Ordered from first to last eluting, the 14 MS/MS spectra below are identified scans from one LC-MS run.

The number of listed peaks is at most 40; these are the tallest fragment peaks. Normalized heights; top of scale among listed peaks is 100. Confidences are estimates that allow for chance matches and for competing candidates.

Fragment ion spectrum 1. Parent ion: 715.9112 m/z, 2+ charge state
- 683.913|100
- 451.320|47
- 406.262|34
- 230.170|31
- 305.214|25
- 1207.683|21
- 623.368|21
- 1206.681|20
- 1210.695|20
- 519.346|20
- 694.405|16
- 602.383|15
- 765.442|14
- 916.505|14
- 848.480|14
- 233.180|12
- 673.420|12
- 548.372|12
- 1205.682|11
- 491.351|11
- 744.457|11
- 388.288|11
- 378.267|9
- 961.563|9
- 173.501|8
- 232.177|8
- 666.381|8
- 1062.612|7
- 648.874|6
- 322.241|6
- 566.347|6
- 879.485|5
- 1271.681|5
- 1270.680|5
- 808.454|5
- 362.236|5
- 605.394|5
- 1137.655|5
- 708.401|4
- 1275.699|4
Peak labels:
451.320 → y1
566.347 → y2
623.368 → y3
694.405 → y4
765.442 → y5
406.262 → b1
519.346 → b2
666.381 → b3
808.454 → b5
848.480 → y6-CH4SO
961.563 → y7-CH4SO
602.383 → b3-CH4SO
673.420 → b4-CH4SO
744.457 → b5-CH4SO
916.505 → b7-CH4SO
378.267 → a1
491.351 → a2
683.913 → p-CH4SO²⁺
305.214 → tag ion
Peptide: [+304.2071]-TLM[+15.9949]AAGDK[+304.2071] (confident, 99%)
Cleavages seen: 7 of 7
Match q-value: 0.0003
Protein's organism: Rattus norvegicus

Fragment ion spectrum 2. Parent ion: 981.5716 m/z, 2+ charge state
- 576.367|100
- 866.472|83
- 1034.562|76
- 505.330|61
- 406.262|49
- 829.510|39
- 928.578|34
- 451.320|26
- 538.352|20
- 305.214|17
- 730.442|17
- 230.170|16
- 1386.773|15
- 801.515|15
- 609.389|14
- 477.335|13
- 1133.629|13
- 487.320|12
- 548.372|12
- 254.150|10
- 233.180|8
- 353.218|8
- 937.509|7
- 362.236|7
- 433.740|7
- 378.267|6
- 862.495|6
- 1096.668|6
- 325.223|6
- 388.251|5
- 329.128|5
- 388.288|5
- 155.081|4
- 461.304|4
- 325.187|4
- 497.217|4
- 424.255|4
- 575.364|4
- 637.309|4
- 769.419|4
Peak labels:
451.320 → y1
538.352 → y2
609.389 → y3
769.419 → y4
866.472 → y5
937.509 → y6
1034.562 → y7
1133.629 → y8
1386.773 → y11
406.262 → b1
505.330 → b2
576.367 → b3
730.442 → b5
829.510 → b6
928.578 → b7
1096.668 → b9
487.320 → b2-H2O
378.267 → a1
477.335 → a2
548.372 → a3
801.515 → a6
155.081 → int(PG)
254.150 → int(PGV)
325.187 → int(VAPG)
329.128 → int(APC[+57.0215])
353.218 → int(PGVV)
497.217 → int(PAPC[+57.0215]A)
305.214 → tag ion
Peptide: [+304.2071]-TVAPGVVPAPC[+57.0215]ASK[+304.2071] (confident, 99%)
Cleavages seen: 12 of 13
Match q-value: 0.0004

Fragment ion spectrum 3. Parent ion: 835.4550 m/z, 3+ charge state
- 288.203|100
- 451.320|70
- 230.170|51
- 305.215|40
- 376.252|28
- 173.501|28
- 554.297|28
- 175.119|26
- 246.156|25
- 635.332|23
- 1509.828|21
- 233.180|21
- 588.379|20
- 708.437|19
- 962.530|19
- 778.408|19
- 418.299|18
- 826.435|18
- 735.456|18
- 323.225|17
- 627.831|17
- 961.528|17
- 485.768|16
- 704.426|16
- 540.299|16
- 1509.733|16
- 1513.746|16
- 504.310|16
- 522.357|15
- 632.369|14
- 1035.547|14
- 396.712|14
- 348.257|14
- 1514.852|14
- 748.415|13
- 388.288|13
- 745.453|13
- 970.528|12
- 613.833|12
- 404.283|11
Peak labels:
451.320 → y1
588.379 → y2
704.426 → b4
970.528 → b6
485.768 → b6²⁺
554.297 → b7²⁺
627.831 → b8²⁺
305.215 → tag ion
Peptide: [+304.2071]-TLNAHEHFVTSLDFHK[+304.2071] (probable, 90%)
Cleavages seen: 6 of 15
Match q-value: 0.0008
Protein's organism: Rattus norvegicus

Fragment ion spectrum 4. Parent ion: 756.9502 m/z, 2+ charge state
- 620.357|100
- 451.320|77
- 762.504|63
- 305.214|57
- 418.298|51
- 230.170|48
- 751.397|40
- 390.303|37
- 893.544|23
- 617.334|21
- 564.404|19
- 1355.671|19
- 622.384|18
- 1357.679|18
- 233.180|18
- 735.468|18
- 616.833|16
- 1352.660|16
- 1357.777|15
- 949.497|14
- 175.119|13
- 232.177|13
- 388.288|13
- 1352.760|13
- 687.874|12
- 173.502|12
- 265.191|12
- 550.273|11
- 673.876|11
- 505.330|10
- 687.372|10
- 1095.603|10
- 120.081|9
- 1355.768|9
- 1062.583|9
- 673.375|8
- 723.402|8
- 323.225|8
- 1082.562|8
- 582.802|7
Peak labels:
451.320 → y1
564.404 → y2
762.504 → y4
893.544 → y5
1095.603 → y7
418.298 → b1
505.330 → b2
620.357 → b3
751.397 → b4
949.497 → b6
1062.583 → b7
390.303 → a1
723.402 → a4
305.214 → tag ion
Peptide: [+304.2071]-ISDMPTIK[+304.2071] (confident, 99%)
Cleavages seen: 6 of 7
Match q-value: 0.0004
Protein's organism: Rattus norvegicus

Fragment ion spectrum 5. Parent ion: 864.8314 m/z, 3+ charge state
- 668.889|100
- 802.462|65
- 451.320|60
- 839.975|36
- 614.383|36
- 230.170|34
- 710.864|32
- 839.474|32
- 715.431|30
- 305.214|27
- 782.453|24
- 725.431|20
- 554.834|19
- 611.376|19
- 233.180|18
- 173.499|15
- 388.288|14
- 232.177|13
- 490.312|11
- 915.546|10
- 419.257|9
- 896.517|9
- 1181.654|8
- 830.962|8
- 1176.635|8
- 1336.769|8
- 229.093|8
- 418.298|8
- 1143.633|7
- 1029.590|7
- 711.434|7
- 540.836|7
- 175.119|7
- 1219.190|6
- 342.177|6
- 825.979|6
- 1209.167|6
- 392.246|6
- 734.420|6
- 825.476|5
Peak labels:
451.320 → y1
614.383 → y2
715.431 → y3
802.462 → y4
915.546 → y5
1029.590 → y6
1143.633 → y7
419.257 → b1
490.312 → b3²⁺
554.834 → b4²⁺
611.376 → b5²⁺
1336.769 → b6
668.889 → b6²⁺
725.431 → b7²⁺
782.453 → b8²⁺
839.474 → b9²⁺
830.962 → b9-NH3²⁺
229.093 → int(NN)
342.177 → int(INN)
305.214 → tag ion
839.975 → b9²⁺ isotope
Peptide: [+304.2071]-NK[+304.2071]QELDINNISTYK[+304.2071] (confident, 99%)
Cleavages seen: 12 of 13
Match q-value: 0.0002
Protein's organism: Rattus norvegicus

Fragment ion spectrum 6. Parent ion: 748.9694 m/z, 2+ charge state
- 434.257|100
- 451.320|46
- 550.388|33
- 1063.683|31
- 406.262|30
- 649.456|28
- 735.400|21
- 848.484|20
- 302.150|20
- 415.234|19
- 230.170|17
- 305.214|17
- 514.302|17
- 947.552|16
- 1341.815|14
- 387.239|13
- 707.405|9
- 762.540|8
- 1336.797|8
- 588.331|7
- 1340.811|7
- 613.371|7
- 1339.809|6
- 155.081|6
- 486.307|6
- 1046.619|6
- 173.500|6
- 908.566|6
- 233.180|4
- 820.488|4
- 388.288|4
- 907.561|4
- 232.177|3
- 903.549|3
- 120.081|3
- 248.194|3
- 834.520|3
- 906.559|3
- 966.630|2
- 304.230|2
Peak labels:
451.320 → y1
550.388 → y2
649.456 → y3
762.540 → y4
966.630 → y6
1063.683 → y7
434.257 → b1
588.331 → b3
735.400 → b4
848.484 → b5
947.552 → b6
1046.619 → b7
406.262 → a1
707.405 → a4
820.488 → a5
155.081 → int(PG)
302.150 → int(PGF)
415.234 → int(PGFI)
514.302 → int(PGFIV)
613.371 → int(PGFIVV)
120.081 → F immonium
305.214 → tag ion
Peptide: [+304.2071]-EPGFIVVK[+304.2071] (confident, 99%)
Cleavages seen: 7 of 7
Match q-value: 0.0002
Protein's organism: Rattus norvegicus

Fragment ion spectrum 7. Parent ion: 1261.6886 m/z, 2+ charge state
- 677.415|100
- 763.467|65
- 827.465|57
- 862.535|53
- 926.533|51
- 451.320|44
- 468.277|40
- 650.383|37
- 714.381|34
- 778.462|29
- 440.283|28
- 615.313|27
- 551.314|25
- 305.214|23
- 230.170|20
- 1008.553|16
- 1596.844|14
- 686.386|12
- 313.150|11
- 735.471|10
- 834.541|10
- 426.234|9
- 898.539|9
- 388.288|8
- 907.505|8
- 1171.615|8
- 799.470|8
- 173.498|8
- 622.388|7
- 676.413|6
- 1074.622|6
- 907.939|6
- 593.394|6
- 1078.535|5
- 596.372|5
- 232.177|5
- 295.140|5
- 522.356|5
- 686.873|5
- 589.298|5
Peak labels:
451.320 → y1
677.415 → y3
778.462 → y4
907.505 → y5
1008.553 → y6
1171.615 → y7
1596.844 → y11
468.277 → b1
615.313 → b2
714.381 → b3
827.465 → b4
926.533 → b5
551.314 → b2-CH4SO
650.383 → b3-CH4SO
763.467 → b4-CH4SO
862.535 → b5-CH4SO
440.283 → a1
686.386 → a3
799.470 → a4
898.539 → a5
295.140 → int(PSQ-H2O)
313.150 → int(PSQ)
426.234 → int(PSQL)
589.298 → int(PSQLY)
305.214 → tag ion
Peptide: [+304.2071]-YM[+15.9949]VLVPSQLYTETPEK[+304.2071] (confident, 99%)
Cleavages seen: 11 of 15
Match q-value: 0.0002

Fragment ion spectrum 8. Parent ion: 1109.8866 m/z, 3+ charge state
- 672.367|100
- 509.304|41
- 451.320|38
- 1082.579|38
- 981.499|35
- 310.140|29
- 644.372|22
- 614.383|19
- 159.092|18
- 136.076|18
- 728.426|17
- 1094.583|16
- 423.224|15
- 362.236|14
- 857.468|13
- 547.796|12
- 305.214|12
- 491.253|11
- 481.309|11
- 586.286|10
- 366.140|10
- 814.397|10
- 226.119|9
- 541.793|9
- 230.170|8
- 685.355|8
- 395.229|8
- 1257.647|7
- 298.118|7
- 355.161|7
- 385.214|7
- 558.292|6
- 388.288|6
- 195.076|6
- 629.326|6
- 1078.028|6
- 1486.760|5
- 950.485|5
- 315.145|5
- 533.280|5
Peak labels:
451.320 → y1
614.383 → y2
728.426 → y3
857.468 → y4
1082.579 → y6
541.793 → y6²⁺
362.236 → b1
509.304 → b2
672.367 → b3
981.499 → b6
1094.583 → b7
1257.647 → b8
533.280 → y6-NH3²⁺
481.309 → a2
644.372 → a3
226.119 → int(QP)
310.140 → int(PPD)
315.145 → int(WQ)
355.161 → int(PQE)
423.224 → int(PPDI)
491.253 → int(DIYV)
586.286 → int(PPDIY)
685.355 → int(PPDIYV)
136.076 → Y immonium
159.092 → W immonium
305.214 → tag ion
Peptide: [+304.2071]-GFYPPDIYVEWQM[+15.9949]NGQPQENYK[+304.2071] (probable, 90%)
Cleavages seen: 11 of 21
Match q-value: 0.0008

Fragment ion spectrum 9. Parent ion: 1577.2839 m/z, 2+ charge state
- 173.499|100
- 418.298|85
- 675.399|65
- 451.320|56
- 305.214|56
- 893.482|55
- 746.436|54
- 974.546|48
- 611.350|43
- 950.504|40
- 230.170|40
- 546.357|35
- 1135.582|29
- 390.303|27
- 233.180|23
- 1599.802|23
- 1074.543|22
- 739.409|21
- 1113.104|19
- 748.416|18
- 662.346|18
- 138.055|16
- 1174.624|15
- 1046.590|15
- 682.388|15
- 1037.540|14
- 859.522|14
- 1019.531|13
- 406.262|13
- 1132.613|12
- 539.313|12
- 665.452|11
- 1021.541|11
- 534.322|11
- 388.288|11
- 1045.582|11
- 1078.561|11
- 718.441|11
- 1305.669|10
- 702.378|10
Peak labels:
451.320 → y1
611.350 → y2
682.388 → y3
739.409 → y4
893.482 → y6
950.504 → y7
1021.541 → y8
1078.561 → y9
1135.582 → y10
418.298 → b1
546.357 → b2
675.399 → b3
746.436 → b4
859.522 → b5
974.546 → b6
1045.582 → b7
1174.624 → b8
1305.669 → b9
390.303 → a1
718.441 → a4
305.214 → tag ion
Peptide: [+304.2071]-LQEALDAEMLEDEAGVGGAGPGGAC[+57.0215]K[+304.2071] (confident, 99%)
Cleavages seen: 18 of 25
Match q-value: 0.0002
Protein's organism: Rattus norvegicus

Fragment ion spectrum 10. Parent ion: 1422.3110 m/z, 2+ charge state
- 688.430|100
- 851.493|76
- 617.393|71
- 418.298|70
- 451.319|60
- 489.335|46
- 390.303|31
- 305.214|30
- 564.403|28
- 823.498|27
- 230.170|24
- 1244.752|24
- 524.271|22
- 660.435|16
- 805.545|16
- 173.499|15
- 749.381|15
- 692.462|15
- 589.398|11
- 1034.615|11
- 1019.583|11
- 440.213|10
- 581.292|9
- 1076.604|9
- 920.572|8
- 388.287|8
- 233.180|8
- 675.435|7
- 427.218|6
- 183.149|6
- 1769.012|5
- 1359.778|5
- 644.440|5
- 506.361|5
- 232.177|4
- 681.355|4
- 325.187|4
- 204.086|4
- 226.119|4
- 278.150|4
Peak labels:
451.319 → y1
564.403 → y2
692.462 → y3
805.545 → y4
920.572 → y5
1034.615 → y6
1244.752 → y8
1359.778 → y9
418.298 → b1
489.335 → b2
617.393 → b3
688.430 → b4
851.493 → b5
1019.583 → b7
1076.604 → b8
675.435 → y3-NH3
390.303 → a1
589.398 → a3
660.435 → a4
823.498 → a5
226.119 → int(PAG)
325.187 → int(PIN)
427.218 → int(PTLD)
440.213 → int(DPIN)
524.271 → int(PPTLD)
681.355 → int(PINDLQ)
305.214 → tag ion
Peptide: [+304.2071]-LAQAYPAGPPTLDPINDLQLK[+304.2071] (confident, 99%)
Cleavages seen: 15 of 20
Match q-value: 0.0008

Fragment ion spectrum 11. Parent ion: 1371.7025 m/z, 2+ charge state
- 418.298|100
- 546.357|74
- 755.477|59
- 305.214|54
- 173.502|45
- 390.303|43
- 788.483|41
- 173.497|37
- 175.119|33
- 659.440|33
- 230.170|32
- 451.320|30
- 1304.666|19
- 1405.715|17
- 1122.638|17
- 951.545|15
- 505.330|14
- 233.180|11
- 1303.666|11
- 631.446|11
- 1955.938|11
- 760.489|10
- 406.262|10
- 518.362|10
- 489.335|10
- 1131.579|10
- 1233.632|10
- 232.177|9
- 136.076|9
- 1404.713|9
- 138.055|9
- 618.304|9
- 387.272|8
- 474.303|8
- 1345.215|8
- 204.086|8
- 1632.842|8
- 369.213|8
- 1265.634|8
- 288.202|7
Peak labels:
175.119 → y1
288.202 → y2
387.272 → y3
474.303 → y4
755.477 → y7
1131.579 → y10
1303.666 → y12
1404.713 → y13
418.298 → b1
546.357 → b2
659.440 → b3
788.483 → b4
951.545 → b5
390.303 → a1
518.362 → a2
631.446 → a3
760.489 → a4
369.213 → int(PLAS)
136.076 → Y immonium
305.214 → tag ion
Peptide: [+304.2071]-LQLEYC[+57.0215]NLTATSC[+57.0215]EPLASVLR (confident, 99%)
Cleavages seen: 13 of 20
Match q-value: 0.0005
Protein's organism: Rattus norvegicus

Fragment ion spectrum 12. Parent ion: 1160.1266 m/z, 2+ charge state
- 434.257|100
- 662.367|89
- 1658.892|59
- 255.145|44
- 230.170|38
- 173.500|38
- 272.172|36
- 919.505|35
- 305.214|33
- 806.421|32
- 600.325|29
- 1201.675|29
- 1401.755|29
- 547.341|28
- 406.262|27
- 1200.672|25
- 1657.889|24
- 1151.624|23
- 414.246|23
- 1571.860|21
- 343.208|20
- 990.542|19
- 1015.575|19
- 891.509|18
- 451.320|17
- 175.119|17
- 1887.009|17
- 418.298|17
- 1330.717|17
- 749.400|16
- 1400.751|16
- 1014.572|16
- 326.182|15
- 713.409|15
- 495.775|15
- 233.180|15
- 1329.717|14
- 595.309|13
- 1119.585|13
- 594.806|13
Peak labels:
175.119 → y1
272.172 → y2
343.208 → y3
414.246 → y4
600.325 → y5
713.409 → y6
1014.572 → y9
1200.672 → y11
1329.717 → y12
1400.751 → y13
1657.889 → y16
434.257 → b1
547.341 → b2
662.367 → b3
749.400 → b4
806.421 → b5
919.505 → b6
990.542 → b7
1119.585 → b8
255.145 → y2-NH3
326.182 → y3-NH3
406.262 → a1
891.509 → a6
1151.624 → p-NH3²⁺
305.214 → tag ion
1015.575 → y9 isotope
1201.675 → y11 isotope
1330.717 → y12 isotope
Peptide: [+304.2071]-ELDSGLAESVSTLIWAAPR (confident, 99%)
Cleavages seen: 15 of 18
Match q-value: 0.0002

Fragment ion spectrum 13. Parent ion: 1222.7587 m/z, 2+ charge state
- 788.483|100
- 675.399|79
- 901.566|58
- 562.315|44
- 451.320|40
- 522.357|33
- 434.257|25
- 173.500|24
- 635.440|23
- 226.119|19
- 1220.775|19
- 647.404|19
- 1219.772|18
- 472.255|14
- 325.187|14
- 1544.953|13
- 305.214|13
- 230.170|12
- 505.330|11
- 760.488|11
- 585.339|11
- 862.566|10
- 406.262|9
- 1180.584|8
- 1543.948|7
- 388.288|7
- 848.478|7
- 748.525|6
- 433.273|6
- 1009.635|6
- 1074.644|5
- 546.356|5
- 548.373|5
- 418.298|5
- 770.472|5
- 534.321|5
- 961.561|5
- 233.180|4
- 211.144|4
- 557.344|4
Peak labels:
451.320 → y1
522.357 → y2
635.440 → y3
748.525 → y4
862.566 → y5
1009.635 → y6
1219.772 → y8
1543.948 → y11
434.257 → b1
562.315 → b2
675.399 → b3
788.483 → b4
901.566 → b5
505.330 → y2-NH3
770.472 → b4-H2O
406.262 → a1
534.321 → a2
647.404 → a3
760.488 → a4
211.144 → int(IP)
226.119 → int(PQ)
325.187 → int(PQV)
472.255 → int(PLFN)
585.339 → int(PLFNI)
305.214 → tag ion
1220.775 → y8 isotope
1544.953 → y11 isotope
Peptide: [+304.2071]-EQLIIPQVPLFNILAK[+304.2071] (confident, 99%)
Cleavages seen: 12 of 15
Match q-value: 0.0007
Protein's organism: Rattus norvegicus

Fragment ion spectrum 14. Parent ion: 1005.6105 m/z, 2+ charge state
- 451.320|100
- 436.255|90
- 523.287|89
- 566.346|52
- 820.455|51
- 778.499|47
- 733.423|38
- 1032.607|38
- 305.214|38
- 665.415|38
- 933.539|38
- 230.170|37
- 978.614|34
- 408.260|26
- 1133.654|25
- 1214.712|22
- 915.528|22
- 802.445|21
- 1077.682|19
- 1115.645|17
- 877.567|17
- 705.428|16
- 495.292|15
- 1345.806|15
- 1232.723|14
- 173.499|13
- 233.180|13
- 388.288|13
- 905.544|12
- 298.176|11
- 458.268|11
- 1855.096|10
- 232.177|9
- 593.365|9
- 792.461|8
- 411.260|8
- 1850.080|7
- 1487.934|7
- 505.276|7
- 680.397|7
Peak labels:
451.320 → y1
566.346 → y2
665.415 → y3
778.499 → y4
877.567 → y5
978.614 → y6
1077.682 → y7
1487.934 → y11
436.255 → b1
523.287 → b2
733.423 → b4
820.455 → b5
933.539 → b6
1032.607 → b7
1133.654 → b8
1232.723 → b9
1345.806 → b10
505.276 → b2-H2O
802.445 → b5-H2O
915.528 → b6-H2O
1115.645 → b8-H2O
1214.712 → b9-H2O
408.260 → a1
495.292 → a2
705.428 → a4
792.461 → a5
905.544 → a6
298.176 → int(SPL)
411.260 → int(PLSI)
305.214 → tag ion
Peptide: [+304.2071]-MSPLSIVTVLVDK[+304.2071] (confident, 99%)
Cleavages seen: 11 of 12
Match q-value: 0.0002
Protein's organism: Rattus norvegicus

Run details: Material from Rattus norvegicus was analysed. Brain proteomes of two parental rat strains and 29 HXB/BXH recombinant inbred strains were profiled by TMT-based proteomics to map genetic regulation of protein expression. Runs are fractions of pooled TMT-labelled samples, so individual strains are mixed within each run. Recorded for this sample: material: whole brain. Proteins were subjected to digestion with trypsin. Measured on Orbitrap Fusion (HCD).